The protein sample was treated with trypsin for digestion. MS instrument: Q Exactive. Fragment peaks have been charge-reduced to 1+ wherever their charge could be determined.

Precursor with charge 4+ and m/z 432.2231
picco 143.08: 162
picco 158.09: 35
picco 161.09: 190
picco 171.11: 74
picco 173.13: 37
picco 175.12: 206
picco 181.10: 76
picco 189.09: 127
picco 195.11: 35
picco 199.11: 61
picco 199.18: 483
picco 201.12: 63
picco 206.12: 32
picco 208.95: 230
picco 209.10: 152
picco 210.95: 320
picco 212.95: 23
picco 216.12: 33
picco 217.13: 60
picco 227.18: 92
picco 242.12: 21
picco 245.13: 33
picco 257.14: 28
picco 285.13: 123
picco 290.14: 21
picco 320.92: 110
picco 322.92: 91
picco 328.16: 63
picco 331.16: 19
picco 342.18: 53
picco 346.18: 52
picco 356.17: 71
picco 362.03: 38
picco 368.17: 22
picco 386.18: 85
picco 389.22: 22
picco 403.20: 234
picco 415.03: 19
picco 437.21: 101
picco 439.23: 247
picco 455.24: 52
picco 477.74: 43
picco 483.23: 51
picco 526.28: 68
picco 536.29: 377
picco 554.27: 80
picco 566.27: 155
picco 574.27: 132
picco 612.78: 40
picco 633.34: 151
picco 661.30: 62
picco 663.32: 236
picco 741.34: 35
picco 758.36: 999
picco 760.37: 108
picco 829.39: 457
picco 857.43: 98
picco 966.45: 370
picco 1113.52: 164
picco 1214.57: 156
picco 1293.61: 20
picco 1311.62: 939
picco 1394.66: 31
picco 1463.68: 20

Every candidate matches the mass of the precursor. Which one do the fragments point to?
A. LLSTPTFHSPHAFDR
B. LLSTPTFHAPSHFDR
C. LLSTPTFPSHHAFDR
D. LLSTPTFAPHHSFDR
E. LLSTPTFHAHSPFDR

Answer: B
b and y ions matched: 9 for A, 13 for B, 8 for C, 10 for D and 10 for E.

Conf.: 0.99
Explained peaks: 758.36 -> y6, 1311.62 -> y11, 199.18 -> a2, 829.39 -> y7, 966.45 -> y8, 175.12 -> y1, 161.09 -> int(ST-CO), 1113.52 -> y9, 1214.57 -> y10, 209.10 -> int(HA), 574.27 -> y4, 189.09 -> int(ST), 285.13 -> int(FH), 437.21 -> y3, 227.18 -> b2, 386.18 -> int(TFH), 554.27 -> int(PTFHA), 181.10 -> int(TP-H2O), 171.11 -> int(TP-CO), 356.17 -> int(FHA), 201.12 -> int(LS), 661.30 -> y5, 199.11 -> int(TP), 483.23 -> int(PTFH), 173.13 -> int(LS-CO), 158.09 -> y1-NH3, 1394.66 -> y12-H2O, 257.14 -> int(FH-CO), 368.17 -> int(TFH-H2O), 290.14 -> y2, 1293.61 -> y11-H2O, 331.16 -> y5++